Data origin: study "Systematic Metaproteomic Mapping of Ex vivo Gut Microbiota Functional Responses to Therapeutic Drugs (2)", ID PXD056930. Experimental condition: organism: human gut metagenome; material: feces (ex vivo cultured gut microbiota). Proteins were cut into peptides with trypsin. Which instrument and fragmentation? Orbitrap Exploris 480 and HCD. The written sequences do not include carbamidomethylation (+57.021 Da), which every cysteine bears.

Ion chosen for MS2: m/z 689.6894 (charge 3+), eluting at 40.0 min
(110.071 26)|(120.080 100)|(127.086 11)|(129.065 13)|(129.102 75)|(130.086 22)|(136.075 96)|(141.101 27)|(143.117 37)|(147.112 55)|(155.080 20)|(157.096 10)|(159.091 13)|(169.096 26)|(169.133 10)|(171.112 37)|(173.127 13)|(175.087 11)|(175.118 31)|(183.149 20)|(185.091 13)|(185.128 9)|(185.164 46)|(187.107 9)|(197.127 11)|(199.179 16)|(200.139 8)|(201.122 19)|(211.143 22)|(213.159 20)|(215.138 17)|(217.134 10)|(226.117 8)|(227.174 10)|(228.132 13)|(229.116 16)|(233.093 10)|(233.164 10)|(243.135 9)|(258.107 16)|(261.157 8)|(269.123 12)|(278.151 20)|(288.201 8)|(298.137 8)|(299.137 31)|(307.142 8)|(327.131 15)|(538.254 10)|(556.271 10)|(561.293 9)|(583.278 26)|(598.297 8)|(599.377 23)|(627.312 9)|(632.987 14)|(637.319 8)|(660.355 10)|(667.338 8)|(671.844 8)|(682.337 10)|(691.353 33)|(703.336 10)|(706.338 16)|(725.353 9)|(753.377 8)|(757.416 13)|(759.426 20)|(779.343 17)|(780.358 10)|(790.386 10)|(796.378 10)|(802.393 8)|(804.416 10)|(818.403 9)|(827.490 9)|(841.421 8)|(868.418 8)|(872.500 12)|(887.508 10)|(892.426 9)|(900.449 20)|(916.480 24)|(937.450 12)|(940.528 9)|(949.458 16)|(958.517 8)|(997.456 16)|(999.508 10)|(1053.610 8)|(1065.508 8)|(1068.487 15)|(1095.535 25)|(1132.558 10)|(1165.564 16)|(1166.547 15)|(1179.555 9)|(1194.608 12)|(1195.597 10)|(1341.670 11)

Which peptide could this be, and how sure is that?
1. VAPGNSSIFVGNKEFEIMK 0.99

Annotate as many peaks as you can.
120.08 [Imm-F], 129.10 [y1-H2O], 130.09 [y1-NH3], 143.12 [a2], 147.11 [y1], 171.11 [b2], 226.12 [int. APG], 269.12 [int. PGN], 278.15 [y2], 556.27 [int. PGNSSI], 632.99 [y17³⁺], 667.34 [y5], 779.34 [y6-NH3], 796.38 [y6], 900.45 [y16²⁺], 1095.54 [y9], 1194.61 [y10], 1341.67 [y11]